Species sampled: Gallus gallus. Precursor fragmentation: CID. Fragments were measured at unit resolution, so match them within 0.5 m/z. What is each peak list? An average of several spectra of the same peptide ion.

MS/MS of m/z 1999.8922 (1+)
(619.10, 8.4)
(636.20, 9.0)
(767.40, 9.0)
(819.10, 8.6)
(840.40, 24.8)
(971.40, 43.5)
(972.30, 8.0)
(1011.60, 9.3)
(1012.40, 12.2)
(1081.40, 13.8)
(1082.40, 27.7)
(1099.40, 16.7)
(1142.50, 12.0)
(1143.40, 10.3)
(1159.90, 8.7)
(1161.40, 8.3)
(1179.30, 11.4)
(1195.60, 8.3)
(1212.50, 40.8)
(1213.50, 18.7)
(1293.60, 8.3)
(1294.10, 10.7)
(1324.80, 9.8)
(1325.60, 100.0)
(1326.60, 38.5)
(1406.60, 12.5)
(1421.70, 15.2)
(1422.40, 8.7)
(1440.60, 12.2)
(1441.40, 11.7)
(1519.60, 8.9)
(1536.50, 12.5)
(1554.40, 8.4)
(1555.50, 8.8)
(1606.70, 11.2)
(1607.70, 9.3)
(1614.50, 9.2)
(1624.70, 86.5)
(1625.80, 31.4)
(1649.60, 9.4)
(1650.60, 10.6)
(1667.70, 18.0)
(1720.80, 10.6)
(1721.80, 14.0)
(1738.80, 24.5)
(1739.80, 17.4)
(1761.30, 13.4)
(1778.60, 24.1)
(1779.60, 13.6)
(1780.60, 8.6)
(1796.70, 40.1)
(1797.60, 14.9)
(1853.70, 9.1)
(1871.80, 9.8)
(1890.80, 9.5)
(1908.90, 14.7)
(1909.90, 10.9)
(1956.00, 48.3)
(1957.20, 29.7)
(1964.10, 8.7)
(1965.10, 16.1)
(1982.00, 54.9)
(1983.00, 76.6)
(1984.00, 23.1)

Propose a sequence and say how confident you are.
TC[Carbamidomethyl]NPSDILQMC[Carbamidomethyl]SFLEGK (99%)

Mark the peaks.
840.40  y7
971.40  y8
972.30  y8 13C
1081.40  y9-H2O
1082.40  y9-NH3
1099.40  y9
1142.50  b10-H2O
1143.40  b10-H2O 13C
1212.50  y10
1213.50  y10 13C
1325.60  y11
1326.60  y11 13C
1440.60  y12
1441.40  y12 13C
1536.50  b13-H2O
1606.70  y14-H2O
1607.70  y14-H2O 13C
1624.70  y14
1625.80  y14 13C
1649.60  b14-H2O
1667.70  b14
1720.80  y15-H2O
1738.80  y15
1739.80  y15 13C
1796.70  b15
1797.60  b15 13C
1853.70  b16

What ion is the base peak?
The peak at m/z 1325.60 comes from y11, that is, the last 11 residues (ILQMCSFLEGK), charge 1+.

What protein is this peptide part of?
Ovotransferrin (P02789), residues 689 to 705.